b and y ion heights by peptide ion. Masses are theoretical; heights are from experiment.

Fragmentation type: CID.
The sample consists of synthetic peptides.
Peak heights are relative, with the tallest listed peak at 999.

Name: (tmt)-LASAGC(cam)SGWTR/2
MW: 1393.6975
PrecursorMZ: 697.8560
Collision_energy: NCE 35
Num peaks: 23
276.167 60 y(2)
303.653 10 y(5)^2
343.254 519 b(1)
414.291 380 b(2)
447.698 20 y(8)^2
462.246 30 y(3)
491.214 20 y(9)^2
501.323 280 b(3)
519.267 90 y(4)
526.733 20 y(10)^2
572.361 180 b(4)
606.299 130 y(5)
629.382 160 b(5)
766.330 110 y(6)
789.413 220 b(6)
823.352 310 y(7)
876.445 160 b(7)
894.389 290 y(8)
933.466 410 b(8)
981.421 599 y(9)
1052.458 999 y(10)
1119.545 250 b(9)
1220.593 180 b(10)

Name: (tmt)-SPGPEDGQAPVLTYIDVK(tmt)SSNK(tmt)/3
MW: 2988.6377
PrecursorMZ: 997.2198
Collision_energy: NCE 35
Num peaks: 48
289.179 20 y(3)^2
317.202 100 b(1)
376.276 60 y(1)
471.276 30 b(3)
490.319 40 y(2)
511.324 30 y(5)^2
560.858 539 y(6)^2
577.351 50 y(3)
618.372 60 y(7)^2
664.383 180 y(4)
674.914 50 y(8)^2
697.372 80 b(5)
756.445 90 y(9)^2
806.969 100 y(10)^2
812.399 509 b(6)
863.511 70 y(11)^2
869.420 20 b(7)
913.045 20 y(12)^2
961.572 410 y(13)^2
997.479 20 b(8)
1021.641 140 y(5)
1061.120 40 y(15)^2
1068.516 270 b(9)
1089.630 999 y(16)^2
1120.709 140 y(6)
1147.144 140 y(17)^2
1163.638 160 b(18)^2
1207.154 50 b(19)^2
1211.665 10 y(18)^2
1235.736 180 y(7)
1250.670 50 b(20)^2
1260.192 100 y(19)^2
1264.637 40 b(11)
1288.702 80 y(20)^2
1307.692 60 b(21)^2
1337.229 699 y(21)^2
1348.820 110 y(8)
1377.721 40 b(12)
1478.769 20 b(13)
1511.883 100 y(9)
1612.931 90 y(10)
1641.832 10 b(14)
1726.015 30 y(11)
1754.916 20 b(15)
1869.943 110 b(16)
1922.136 60 y(13)
1969.012 10 b(17)
1993.173 10 y(14)

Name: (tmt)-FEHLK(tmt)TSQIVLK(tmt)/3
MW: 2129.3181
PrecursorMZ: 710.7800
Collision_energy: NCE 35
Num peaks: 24
376.276 420 y(1)
377.239 200 b(1)
415.289 10 y(5)^2
489.360 589 y(2)
506.281 340 b(2)
557.345 519 b(5)^2
588.428 679 y(3)
607.869 160 b(6)^2
643.340 240 b(3)
651.385 220 b(7)^2
687.958 639 y(8)^2
715.414 519 b(8)^2
744.500 340 y(9)^2
756.424 190 b(4)
771.956 999 b(9)^2
813.029 559 y(10)^2
821.490 919 b(10)^2
829.571 200 y(5)
877.551 589 y(11)^2
916.603 210 y(6)
1017.651 210 y(7)
1113.682 20 b(5)
1487.993 10 y(9)
1542.904 20 b(9)

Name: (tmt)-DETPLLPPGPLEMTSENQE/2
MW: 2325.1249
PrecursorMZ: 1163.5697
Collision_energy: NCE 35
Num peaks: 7
474.240 10 b(2)
575.287 40 b(3)
785.424 60 b(5)
898.508 999 b(6)
1428.631 909 y(13)
1541.715 20 y(14)
1751.852 20 y(16)

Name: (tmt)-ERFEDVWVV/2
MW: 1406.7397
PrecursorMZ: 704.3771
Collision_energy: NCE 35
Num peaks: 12
359.213 10 b(1)
396.216 30 b(4)^2
453.730 300 b(5)^2
503.264 70 b(6)^2
515.314 10 b(2)
596.303 460 b(7)^2
617.329 10 y(5)
645.838 999 b(8)^2
791.425 10 b(4)
906.452 60 b(5)
1005.520 80 b(6)
1191.600 100 b(7)

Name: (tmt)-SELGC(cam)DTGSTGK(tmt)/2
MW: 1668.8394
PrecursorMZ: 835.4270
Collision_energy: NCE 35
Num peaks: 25
317.202 60 b(1)
376.276 80 y(1)
433.297 110 y(2)
446.245 260 b(2)
534.345 100 y(3)
556.266 10 y(9)^2
559.329 160 b(3)
612.808 20 y(10)^2
616.350 60 b(4)
621.377 50 y(4)
677.330 10 y(11)^2
678.398 150 y(5)
776.381 210 b(5)
779.446 999 y(6)
891.408 799 b(6)
894.473 150 y(7)
992.456 60 b(7)
1049.477 50 b(8)
1054.504 60 y(8)
1111.525 240 y(9)
1136.509 50 b(9)
1224.609 160 y(10)
1237.557 40 b(10)
1294.578 30 b(11)
1353.652 50 y(11)

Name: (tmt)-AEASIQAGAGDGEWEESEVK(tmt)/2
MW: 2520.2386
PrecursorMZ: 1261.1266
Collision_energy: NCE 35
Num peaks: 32
376.276 70 y(1)
430.250 130 b(2)
475.344 90 y(2)
501.287 130 b(3)
588.319 250 b(4)
604.387 30 y(3)
691.419 170 y(4)
701.403 190 b(5)
718.841 50 y(10)^2
811.381 20 y(13)^2
820.461 110 y(5)
829.462 410 b(6)
900.499 300 b(7)
949.504 90 y(6)
957.520 180 b(8)
1028.557 220 b(9)
1085.579 60 b(10)
1135.583 230 y(7)
1200.606 839 b(11)
1321.647 999 y(9)
1386.670 130 b(13)
1436.674 70 y(10)
1493.696 250 y(11)
1564.733 90 y(12)
1572.749 50 b(14)
1621.754 320 y(13)
1692.791 220 y(14)
1701.792 70 b(15)
1820.850 80 y(15)
1830.834 70 b(16)
1917.866 20 b(17)
1933.934 40 y(16)

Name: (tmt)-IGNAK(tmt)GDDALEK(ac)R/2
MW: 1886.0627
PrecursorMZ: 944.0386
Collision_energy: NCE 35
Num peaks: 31
343.254 40 b(1)
345.224 260 y(2)
400.276 30 b(2)
474.267 20 y(3)
514.319 70 b(3)
557.835 80 b(7)^2
585.356 40 b(4)
587.351 30 y(4)
615.348 150 b(8)^2
650.867 30 b(9)^2
651.864 20 y(9)^2
658.388 999 y(5)
687.383 20 y(10)^2
707.409 50 b(10)^2
744.404 20 y(11)^2
771.930 70 b(11)^2
772.915 50 y(12)^2
773.415 829 y(6)
856.983 150 b(12)^2
888.442 40 y(7)
999.635 40 b(6)
1114.662 709 b(7)
1229.689 899 b(8)
1300.726 40 b(9)
1302.721 50 y(9)
1373.759 40 y(10)
1413.810 50 b(10)
1487.802 20 y(11)
1542.853 230 b(11)
1544.823 120 y(12)
1712.958 100 b(12)